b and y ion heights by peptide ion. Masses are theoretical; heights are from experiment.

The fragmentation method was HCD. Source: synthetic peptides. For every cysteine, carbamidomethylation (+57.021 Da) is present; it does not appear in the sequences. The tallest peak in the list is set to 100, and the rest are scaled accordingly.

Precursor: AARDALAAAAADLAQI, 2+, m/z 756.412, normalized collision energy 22
260.160=75 = y2
299.183=2 = b3
331.198=28 = y3
406.225=8 = b9++
414.210=1 = b4
441.743=19 = b10++
444.282=7 = y4
477.262=14 = b11++
485.247=3 = b5
534.775=100 = b12++
559.309=8 = y5
591.317=90 = b13++
598.331=14 = b6
626.836=59 = b14++
630.346=8 = y6
669.368=15 = b7
690.865=33 = b15++
701.383=9 = y7
740.405=18 = b8
772.420=6 = y8
811.442=20 = b9
843.457=3 = y9
882.479=15 = b10
914.494=2 = y10
953.516=13 = b11
1068.543=20 = b12
1181.627=21 = b13
1252.664=43 = b14

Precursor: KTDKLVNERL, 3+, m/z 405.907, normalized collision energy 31
132.102=23 = y1
288.203=10 = y2
345.177=9 = b3
400.237=56 = b7++
417.246=18 = y3
436.272=29 = y7++
473.272=11 = b4
493.785=15 = y8++
531.289=100 = y4
544.309=57 = y9++
586.356=7 = b5
630.357=83 = y5
743.441=48 = y6

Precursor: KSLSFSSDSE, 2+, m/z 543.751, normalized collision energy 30
148.060=100 = y1
216.134=5 = b2
235.092=65 = y2
329.218=15 = b3
350.119=5 = y3
416.250=12 = b4
437.151=6 = y4
470.225=5 = b9++
524.183=11 = y5
563.319=26 = b5
650.351=16 = b6
671.252=3 = y6
737.383=11 = b7
852.410=64 = b8
939.442=28 = b9

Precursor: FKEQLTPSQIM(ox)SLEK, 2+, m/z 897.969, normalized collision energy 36
147.113=33 = y1
276.171=92 = b2
389.239=17 = y3
405.213=90 = b3
476.271=56 = y4
524.771=4 = y9++
533.272=25 = b4
623.307=52 = y5
646.356=19 = b5
736.391=23 = y6
747.404=23 = b6
864.450=10 = y7
931.488=4 = b8
951.482=12 = y8
1048.534=100 = y9
1059.547=12 = b9
1149.582=35 = y10
1172.631=6 = b10
1262.666=10 = y11
1519.782=6 = b13